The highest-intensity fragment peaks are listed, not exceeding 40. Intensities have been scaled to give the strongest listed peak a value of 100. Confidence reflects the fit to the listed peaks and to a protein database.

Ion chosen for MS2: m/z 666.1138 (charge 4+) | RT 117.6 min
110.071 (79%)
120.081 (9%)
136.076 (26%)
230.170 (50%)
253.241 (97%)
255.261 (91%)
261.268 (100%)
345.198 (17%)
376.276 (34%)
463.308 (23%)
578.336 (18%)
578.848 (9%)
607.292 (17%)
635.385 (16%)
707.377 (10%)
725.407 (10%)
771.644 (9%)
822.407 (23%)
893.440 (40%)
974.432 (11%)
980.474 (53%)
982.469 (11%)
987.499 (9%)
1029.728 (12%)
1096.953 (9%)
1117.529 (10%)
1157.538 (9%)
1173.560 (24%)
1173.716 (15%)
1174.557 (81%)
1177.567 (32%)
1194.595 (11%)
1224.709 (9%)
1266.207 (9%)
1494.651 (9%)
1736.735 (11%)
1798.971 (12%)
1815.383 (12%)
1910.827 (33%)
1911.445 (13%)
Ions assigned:
ion	m/z
y1	376.276
y2	463.308
y3	578.336
y4	707.377
y5	822.407
y6	893.440
y7	980.474
y8	1117.529
b1	345.198
imm. H	110.071
imm. Y	136.076
cleaved tag	230.170
Peptide call: [TMT6plex]-DLK[TMT6plex]PENLLYHSADEDSK[TMT6plex]
Conf.: 0.99
Other contenders: none close
PTMs: a TMT 6/10/11-plex tag on the N-terminus, a TMT 6/10/11-plex tag on K3 and a TMT 6/10/11-plex tag on K17 | Elemental formula: C109[13C]12H192N25[15N]3O38 | Precursor mass error: -0.2 ppm | Intensity explained: 36% | Organism: Mytilus galloprovincialis

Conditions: Sample species: Mytilus galloprovincialis. Conditions of this sample: run type: fraction series; material: gills; mixed conditions: control, solvent control (acetone) and TDCPP 10 µg/L at 7 and 28 days; extract: high pH reversed-phase peptide fraction; fraction: fraction 4. Protein digestion was performed with trypsin. The data come from LTQ Orbitrap Elite.